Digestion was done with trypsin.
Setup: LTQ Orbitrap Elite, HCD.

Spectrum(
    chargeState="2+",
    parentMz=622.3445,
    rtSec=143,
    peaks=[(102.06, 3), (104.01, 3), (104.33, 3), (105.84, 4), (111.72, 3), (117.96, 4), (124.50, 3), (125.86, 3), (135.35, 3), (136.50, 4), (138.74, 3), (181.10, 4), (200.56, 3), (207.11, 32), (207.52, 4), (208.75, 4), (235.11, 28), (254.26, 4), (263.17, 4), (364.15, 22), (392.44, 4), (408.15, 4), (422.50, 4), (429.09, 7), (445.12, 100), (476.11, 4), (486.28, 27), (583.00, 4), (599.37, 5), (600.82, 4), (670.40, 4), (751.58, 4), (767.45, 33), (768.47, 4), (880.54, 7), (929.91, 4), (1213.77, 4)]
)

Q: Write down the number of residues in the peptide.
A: 11 residues.

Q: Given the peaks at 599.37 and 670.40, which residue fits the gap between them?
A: The separation is 71.03, consistent with alanine (A) at residue mass 71.04.

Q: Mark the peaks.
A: {"486.28": "y4", "599.37": "y5", "670.40": "y6", "767.45": "y7", "880.54": "y8", "235.11": "b2", "364.15": "b3", "207.11": "a2"}

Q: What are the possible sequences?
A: SFELPALPYAK[Label:13C(6)15N(2)]
Estimated probability: 99%

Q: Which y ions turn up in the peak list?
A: y4, y5, y6, y7 and y8.